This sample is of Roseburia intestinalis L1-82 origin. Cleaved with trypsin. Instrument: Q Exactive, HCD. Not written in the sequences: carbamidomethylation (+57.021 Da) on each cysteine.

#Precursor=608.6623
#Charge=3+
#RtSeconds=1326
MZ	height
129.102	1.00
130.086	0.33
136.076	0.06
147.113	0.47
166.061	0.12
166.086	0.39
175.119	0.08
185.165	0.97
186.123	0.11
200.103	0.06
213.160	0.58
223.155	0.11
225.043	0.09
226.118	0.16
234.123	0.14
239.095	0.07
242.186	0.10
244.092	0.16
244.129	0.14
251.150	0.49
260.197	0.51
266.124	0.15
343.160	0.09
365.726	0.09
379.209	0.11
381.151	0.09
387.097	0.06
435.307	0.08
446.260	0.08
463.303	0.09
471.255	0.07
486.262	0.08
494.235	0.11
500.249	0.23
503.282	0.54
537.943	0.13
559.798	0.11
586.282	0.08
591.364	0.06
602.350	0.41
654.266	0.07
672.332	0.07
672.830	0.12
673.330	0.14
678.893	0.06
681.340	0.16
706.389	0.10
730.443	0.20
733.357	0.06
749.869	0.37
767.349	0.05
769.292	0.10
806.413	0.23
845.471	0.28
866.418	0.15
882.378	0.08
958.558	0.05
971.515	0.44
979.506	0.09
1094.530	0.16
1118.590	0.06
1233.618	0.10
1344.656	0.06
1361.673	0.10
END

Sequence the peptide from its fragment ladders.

The neutral mass calculated from the precursor m/z 608.6623 and charge 3+ is 1822.965 Da.

y series | from C-terminus | start H2O + H+ (19.018):
y1 147.113: +128.095 = K
y2 260.197: +113.084 = L/I
y 446.260: +186.063 = a gap that fits W, or A + D, or E + G (order open)
y 503.282: +57.022 = G
y 602.350: +99.068 = V
y 730.443: +128.093 = K
y 845.471: +115.028 = D
y 958.558: +113.087 = L/I
y 1118.590: +160.032 = C(+57.02)
y 1233.618: +115.028 = D
y 1361.673: +128.055 = Q
Step from the final y ion to the whole peptide (MH+): 462.30 = residues not identified by this step

Stepping through the b ions from the N-terminus, beginning from a proton (1.007):
b2 213.160: +212.153 = a gap that fits L/I + V (order open)
b4 463.303: +250.143 = a gap that fits H + L/I (order open)
b5 591.364: +128.061 = Q
b6 706.389: +115.025 = D
b7 866.418: +160.029 = C(+57.02)
b8 979.506: +113.088 = L/I
b9 1094.530: +115.024 = D

Together the steps give [212.153 Da][250.143 Da]QDCLDKVG[186.063 Da]LK, with each open stretch written as its mass. Any L could be I.

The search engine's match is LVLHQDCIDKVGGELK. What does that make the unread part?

The gap of 212.153 is LV, calculated 212.152.
The gap of 250.143 is LH, calculated 250.143.
The gap of 186.063 is GE, calculated 186.064.
Its calculated mass is 1822.961 Da, and the precursor gives 1822.965.

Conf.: very strong
Peak assignments: {"y1-H2O": 129.102, "y1-NH3": 130.086, "y1": 147.113, "a2": 185.165, "b2": 213.160, "int(LH-CO)": 223.155, "y2-H2O": 242.186, "int(QD)": 244.092, "int(DK)": 244.129, "int(LH)": 251.150, "y2": 260.197, "int(HQ)": 266.124, "int(VGGE)": 343.160, "y7++": 365.726, "int(LHQ)": 379.209, "int(HQD)": 381.151, "a4": 435.307, "y4": 446.260, "b4": 463.303, "int(LHQD)": 494.235, "y13+++": 500.249, "y5": 503.282, "y14+++": 537.943, "y10++": 559.798, "b5": 591.364, "y6": 602.350, "y12-H2O++": 672.332, "y12-NH3++": 672.830, "y12-NH3++ iso1": 673.330, "y12++": 681.340, "b6": 706.389, "y7": 730.443, "y13++": 749.869, "y14++": 806.413, "y8": 845.471, "b7": 866.418, "y9": 958.558, "b8": 979.506, "b9": 1094.530, "y10": 1118.590, "y11": 1233.618, "y12-NH3": 1344.656, "y12": 1361.673}